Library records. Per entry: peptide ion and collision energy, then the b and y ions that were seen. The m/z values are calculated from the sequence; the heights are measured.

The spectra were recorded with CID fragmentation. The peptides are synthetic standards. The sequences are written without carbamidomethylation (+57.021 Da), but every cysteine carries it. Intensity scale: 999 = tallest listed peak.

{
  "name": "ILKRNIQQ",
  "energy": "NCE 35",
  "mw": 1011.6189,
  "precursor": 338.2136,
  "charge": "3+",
  "MZ": [147.076,227.175,275.135,313.211,329.685,369.753,393.733,433.782,450.275],
  "RelativeIntensity": [270,130,40,10,50,90,360,999,470],
  "ion": ["y1","b2","y2","b5^2","y5^2","b6^2","y6^2","b7^2","y7^2"]
}

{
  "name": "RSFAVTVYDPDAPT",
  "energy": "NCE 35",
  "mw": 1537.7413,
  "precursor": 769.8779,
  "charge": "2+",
  "MZ": [217.118,288.155,381.219,462.246,500.235,561.314,615.262,626.304,661.822,662.362,710.349,761.430,778.325,877.394,924.494,978.441,1039.521,1077.510,1251.600,1322.638],
  "RelativeIntensity": [60,30,20,30,330,260,250,30,100,180,140,380,70,70,450,190,559,30,70,999],
  "ion": ["y2","y3","b7^2","b4","y5","b5","y6","b11^2","b12^2","b6","b13^2","b7","y7","y8","b8","y9","b9","y10","b11","b12"]
}

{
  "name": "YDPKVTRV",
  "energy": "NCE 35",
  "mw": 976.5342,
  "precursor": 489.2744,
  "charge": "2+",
  "MZ": [279.098,301.703,350.229,375.235,407.743,430.735,474.303,602.398,603.314,699.451],
  "RelativeIntensity": [30,30,999,50,20,20,190,50,20,90],
  "ion": ["b2","y5^2","y6^2","y3","y7^2","b7^2","y4","y5","b5","y6"]
}

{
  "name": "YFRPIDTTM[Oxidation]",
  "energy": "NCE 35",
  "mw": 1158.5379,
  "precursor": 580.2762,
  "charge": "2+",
  "MZ": [166.053,267.101,282.650,311.139,368.149,396.706,425.210,447.229,467.240,483.176,497.753,498.745,564.293,677.377,693.312,792.404,849.413,893.452,994.499,996.482],
  "RelativeIntensity": [132,245,151,113,170,245,57,94,961,207,377,207,57,377,659,339,339,320,999,38],
  "ion": ["y1","y2","b4^2","b2","y3","b6^2","y7^2","b7^2","b3","y4","b8^2","y8^2","b4","b5","y6","b6","y7","b7","b8","y8"]
}